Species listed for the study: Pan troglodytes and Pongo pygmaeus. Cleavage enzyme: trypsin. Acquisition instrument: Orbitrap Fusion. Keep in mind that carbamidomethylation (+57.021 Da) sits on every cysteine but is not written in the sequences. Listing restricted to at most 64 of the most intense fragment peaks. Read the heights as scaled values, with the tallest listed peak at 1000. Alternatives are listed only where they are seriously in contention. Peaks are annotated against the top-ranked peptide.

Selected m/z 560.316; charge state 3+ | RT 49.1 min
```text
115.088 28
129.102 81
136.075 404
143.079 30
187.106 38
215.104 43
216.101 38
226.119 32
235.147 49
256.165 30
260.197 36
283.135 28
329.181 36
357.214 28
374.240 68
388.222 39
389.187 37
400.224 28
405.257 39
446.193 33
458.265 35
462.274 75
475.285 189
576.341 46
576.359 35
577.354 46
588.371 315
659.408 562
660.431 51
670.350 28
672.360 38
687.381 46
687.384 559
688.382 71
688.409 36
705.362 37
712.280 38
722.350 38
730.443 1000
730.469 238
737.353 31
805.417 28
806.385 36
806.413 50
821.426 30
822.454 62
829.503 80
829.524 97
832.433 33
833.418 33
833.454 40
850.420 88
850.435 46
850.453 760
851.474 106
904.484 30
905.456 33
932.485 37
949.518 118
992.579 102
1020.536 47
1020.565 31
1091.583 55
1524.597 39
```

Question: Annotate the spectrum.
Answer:
y2 +LK 260.197
y3 +N 374.240
y4 +T 475.285
y5 +I 588.371
y6 +A 659.408
y7 +A 730.443
y8 +V 829.524
y9 +Y 992.579
b3 +KYL 405.257
b4 +G 462.274
b6 +PQ 687.381
b7 +Y 850.453
b8 +V 949.518
b9 +A 1020.565
b10 +A 1091.583
y1-H2O 129.102
y3-NH3 357.214
y4-NH3 458.265
b3-NH3 388.222
b6-NH3 670.350
b7-H2O 832.433
b7-NH3 833.418
b8-NH3 932.485
a7 822.454
int(PQ) 226.119
int(AAI) 256.165
int(ITN) 329.181
imm. Y 136.075

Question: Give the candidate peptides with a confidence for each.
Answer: KYLGPQYVAAITNLK (prob. 99%)

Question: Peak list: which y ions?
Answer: y2, y3, y4, y5, y6, y7, y8 and y9.

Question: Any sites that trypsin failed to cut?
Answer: 1 left uncut: after K1.

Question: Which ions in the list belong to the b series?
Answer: b3, b4, b6, b7, b8, b9 and b10.